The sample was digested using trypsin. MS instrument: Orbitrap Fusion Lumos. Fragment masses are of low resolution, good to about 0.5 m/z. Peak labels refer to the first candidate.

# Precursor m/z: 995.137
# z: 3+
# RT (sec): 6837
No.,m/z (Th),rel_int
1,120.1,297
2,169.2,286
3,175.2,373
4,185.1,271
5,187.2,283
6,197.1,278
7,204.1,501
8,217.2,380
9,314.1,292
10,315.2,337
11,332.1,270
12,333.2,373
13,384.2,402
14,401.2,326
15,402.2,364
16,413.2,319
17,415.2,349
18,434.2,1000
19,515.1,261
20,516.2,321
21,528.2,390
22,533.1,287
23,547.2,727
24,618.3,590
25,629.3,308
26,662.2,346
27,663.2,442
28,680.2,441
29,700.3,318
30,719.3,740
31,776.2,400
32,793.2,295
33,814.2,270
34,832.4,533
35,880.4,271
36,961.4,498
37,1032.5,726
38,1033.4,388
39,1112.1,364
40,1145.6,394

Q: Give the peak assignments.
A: y_2 at 204.1 | y_3 at 333.2 | y_4 at 434.2 | y_5 at 547.2 | y_6 at 618.3 | y_7 at 719.3 | y_8 at 832.4 | y_9 at 961.4 | y_10 at 1032.5 | y_11 at 1145.6 | b_4 at 402.2 | b_5 at 533.1 | b_6 at 680.2 | b_7 at 793.2 | b_5-H2O at 515.1 | b_6-H2O at 662.2 | b_6-NH3 at 663.2 | b_7-NH3 at 776.2 | b_2 or y_2-NH3 at 187.2 | Imm-F at 120.1 | y_10 isotope at 1033.4

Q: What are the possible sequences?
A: ADNTMFIGNDPVTDDTMIAELTALTEGK
Est. probability: 99%

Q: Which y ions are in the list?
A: y2, y3, y4, y5, y6, y7, y8, y9, y10 and y11.

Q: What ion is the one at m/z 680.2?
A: m/z 680.2 is assigned as b_6, that is, the first 6 residues (ADNTMF), charge 1+.

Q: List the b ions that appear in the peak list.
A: b4, b5, b6 and b7.

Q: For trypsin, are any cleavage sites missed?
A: None present.